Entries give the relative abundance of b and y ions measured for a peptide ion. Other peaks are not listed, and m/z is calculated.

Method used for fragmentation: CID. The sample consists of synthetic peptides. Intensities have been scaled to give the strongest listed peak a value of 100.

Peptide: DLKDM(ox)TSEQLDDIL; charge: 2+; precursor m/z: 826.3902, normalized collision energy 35
245.186 , 1 "y2" / 357.213 , 3 "b3" / 360.213 , 1 "y3" /
472.240 , 3 "b4" / 475.240 , 3 "y4" / 588.324 , 6 "y5" /
589.274 , 6 "b10^2" / 619.276 , 6 "b5" / 646.787 , 10 "b11^2" /
704.301 , 66 "b12^2" / 712.335 , 4 "y12^2" / 716.383 , 11 "y6" /
720.323 , 14 "b6" / 760.843 , 100 "b13^2" / 768.877 , 2 "y13^2" /
807.355 , 8 "b7" / 845.425 , 4 "y7" / 932.457 , 5 "y8" /
936.398 , 20 "b8" / 1033.505 , 5 "y9" / 1064.456 , 17 "b9" /
1177.541 , 18 "b10" / 1180.540 , 2 "y10" / 1292.568 , 12 "b11" /
1295.567 , 9 "y11" / 1407.594 , 15 "b12" / 1423.662 , 1 "y12"

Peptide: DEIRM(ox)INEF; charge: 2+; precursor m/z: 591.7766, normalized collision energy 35
245.077 , 9 "b2" / 295.129 , 5 "y2" / 358.161 , 4 "b3" /
387.694 , 1 "b6^2" / 409.172 , 13 "y3" / 444.716 , 7 "b7^2" /
469.742 , 3 "y7^2" / 509.237 , 100 "b8^2" / 514.262 , 7 "b4" /
522.256 , 2 "y4" / 661.297 , 6 "b5" / 669.291 , 4 "y5" /
774.381 , 44 "b6" / 825.392 , 11 "y6" / 888.424 , 27 "b7" /
938.476 , 6 "y7" / 1017.467 , 18 "b8"

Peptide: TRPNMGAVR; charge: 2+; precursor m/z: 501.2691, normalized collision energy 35
175.119 , 13 "y1" / 258.156 , 16 "b2" / 329.160 , 2 "b6^2" /
345.224 , 1 "y3" / 364.679 , 6 "b7^2" / 372.695 , 15 "y7^2" /
402.246 , 5 "y4" / 414.213 , 2 "b8^2" / 450.745 , 4 "y8^2" /
469.252 , 3 "b4" / 533.286 , 5 "y5" / 600.292 , 2 "b5" /
647.329 , 3 "y6" / 657.314 , 3 "b6" / 728.351 , 17 "b7" /
744.382 , 100 "y7" / 827.419 , 25 "b8"

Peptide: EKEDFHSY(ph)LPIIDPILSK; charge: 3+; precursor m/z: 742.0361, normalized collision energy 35
234.145 , 1 "y2" / 347.229 , 1 "y3" / 387.187 , 1 "b3" /
437.190 , 1 "b7^2" / 498.310 , 100 "y9^2" / 502.214 , 2 "b4" /
554.852 , 7 "y10^2" / 557.366 , 34 "y5" / 558.705 , 19 "b8^2" /
615.247 , 37 "b9^2" / 649.283 , 5 "b5" / 663.774 , 12 "b10^2" /
672.393 , 22 "y6" / 676.367 , 3 "y11^2" / 719.883 , 7 "y12^2" /
720.316 , 37 "b11^2" / 776.858 , 15 "b12^2" / 785.477 , 52 "y7" /
786.342 , 22 "b6" / 788.413 , 3 "y13^2" / 834.371 , 16 "b13^2" /
861.947 , 10 "y14^2" / 898.561 , 13 "y8" / 919.460 , 3 "y15^2" /
939.440 , 1 "b15^2" / 983.982 , 7 "y16^2" / 995.614 , 68 "y9" /
1039.498 , 3 "b17^2" / 1048.029 , 1 "y17^2" / 1108.698 , 2 "y10" /
1116.403 , 3 "b8" / 1229.487 , 22 "b9"

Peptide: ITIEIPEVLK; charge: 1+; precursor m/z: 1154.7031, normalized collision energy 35
359.265 , 3 "y3" / 457.266 , 14 "b4" / 570.350 , 5 "b5" /
585.361 , 100 "y5" / 698.445 , 19 "y6" / 796.445 , 2 "b7" /
827.487 , 10 "y7" / 895.513 , 19 "b8" / 940.571 , 5 "y8" /
1008.598 , 6 "b9" / 1041.619 , 1 "y9"

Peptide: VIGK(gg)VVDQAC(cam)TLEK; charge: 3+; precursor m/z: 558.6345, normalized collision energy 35
213.160 , 5 "b2" / 425.210 , 1 "y7^2" / 482.724 , 2 "y8^2" /
512.319 , 2 "b4" / 512.793 , 1 "b9^2" / 532.258 , 2 "y9^2" /
581.792 , 1 "y10^2" / 611.388 , 1 "b5" / 650.318 , 3 "y5" /
702.861 , 1 "y11^2" / 710.456 , 1 "b6" / 721.355 , 2 "y6" /
731.372 , 100 "y12^2" / 787.914 , 4 "y13^2" / 849.413 , 1 "y7"

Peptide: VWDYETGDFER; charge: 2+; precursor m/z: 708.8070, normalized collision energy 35
286.155 , 23 "b2" / 304.162 , 4 "y2" / 312.143 , 2 "y5^2" /
362.667 , 2 "y6^2" / 401.182 , 22 "b3" / 427.188 , 3 "y7^2" /
451.230 , 11 "y3" / 508.720 , 11 "y8^2" / 564.245 , 13 "b4" /
566.257 , 10 "y4" / 623.278 , 42 "y5" / 659.273 , 19 "y10^2" /
693.288 , 28 "b5" / 724.326 , 40 "y6" / 794.336 , 8 "b6" /
851.357 , 1 "b7" / 853.369 , 30 "y7" / 966.384 , 8 "b8" /
1016.432 , 38 "y8" / 1113.452 , 8 "b9" / 1131.459 , 100 "y9" /
1242.495 , 6 "b10" / 1317.538 , 3 "y10"

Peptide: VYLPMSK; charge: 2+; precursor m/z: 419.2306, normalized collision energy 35
234.145 , 1 "y2" / 263.139 , 49 "b2" / 376.223 , 17 "b3" /
462.238 , 35 "y4" / 575.322 , 100 "y5" / 738.385 , 12 "y6"

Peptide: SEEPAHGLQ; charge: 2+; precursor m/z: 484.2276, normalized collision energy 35
147.076 , 8 "y1" / 217.082 , 54 "b2" / 311.669 , 2 "y6^2" /
317.182 , 4 "y3" / 346.124 , 35 "b3" / 376.190 , 10 "y7^2" /
411.193 , 12 "b8^2" / 440.712 , 4 "y8^2" / 443.177 , 2 "b4" /
454.241 , 8 "y4" / 514.214 , 2 "b5" / 525.278 , 4 "y5" /
622.331 , 100 "y6" / 651.273 , 6 "b6" / 751.373 , 69 "y7" /
821.379 , 42 "b8"